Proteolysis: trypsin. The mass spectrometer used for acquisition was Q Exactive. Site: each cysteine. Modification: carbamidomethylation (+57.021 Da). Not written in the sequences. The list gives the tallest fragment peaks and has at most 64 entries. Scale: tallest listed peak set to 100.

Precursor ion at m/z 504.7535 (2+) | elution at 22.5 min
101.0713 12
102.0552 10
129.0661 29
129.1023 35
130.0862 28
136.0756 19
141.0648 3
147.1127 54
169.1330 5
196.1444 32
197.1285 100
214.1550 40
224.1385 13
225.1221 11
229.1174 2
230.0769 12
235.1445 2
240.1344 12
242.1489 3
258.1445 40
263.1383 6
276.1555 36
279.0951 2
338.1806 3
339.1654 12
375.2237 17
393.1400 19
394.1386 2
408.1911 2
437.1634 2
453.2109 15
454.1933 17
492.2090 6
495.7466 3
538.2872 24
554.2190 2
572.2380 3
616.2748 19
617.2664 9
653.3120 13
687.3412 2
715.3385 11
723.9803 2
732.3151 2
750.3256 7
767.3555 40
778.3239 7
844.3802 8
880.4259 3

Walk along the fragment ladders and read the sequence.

Taking the precursor at m/z 504.7535 with its charge of 2+, we get a neutral mass of 1007.492 Da.

The y series goes from the C-terminus, and its starting value is water plus a proton (19.018):
y1 147.1127: +128.0949 = K
y2 276.1555: +129.0428 = E
y3 375.2237: +99.0682 = V
y4 538.2872: +163.0635 = Y
y5 653.3120: +115.0248 = D
y6 767.3555: +114.0435 = N
What is left from the last y ion to MH+: 241.14 = a gap (could be L/I + Q, in either order)

The steps fix <gap 241.14>NDYVEK, where a mass stands for residues that they leave open.

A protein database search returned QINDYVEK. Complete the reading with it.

241.14: QI, 241.143 by calculation
Total: 1007.492 Da calculated, 1007.492 Da from the precursor.

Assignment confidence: firm
Fragment ions: 101.0713 [a1] | 102.0552 [imm E] | 129.1023 [y1-18] | 130.0862 [y1-17] | 136.0756 [imm Y] | 147.1127 [y1] | 214.1550 [a2] | 224.1385 [b2-18] | 225.1221 [b2-17] | 229.1174 [internal-VE] | 230.0769 [internal-ND] | 235.1445 [internal-YV-28] | 242.1489 [b2] | 258.1445 [y2-18] | 263.1383 [internal-YV] | 276.1555 [y2] | 279.0951 [internal-DY] | 338.1806 [b3-18] | 339.1654 [b3-17] | 375.2237 [y3] | 393.1400 [internal-NDY] | 453.2109 [b4-18] | 454.1933 [b4-17] | 492.2090 [internal-NDYV] | 495.7466 [precursor-18(2+)] | 538.2872 [y4] | 616.2748 [b5-18] | 653.3120 [y5] | 715.3385 [b6-18] | 750.3256 [y6-17] | 767.3555 [y6] | 844.3802 [b7-18]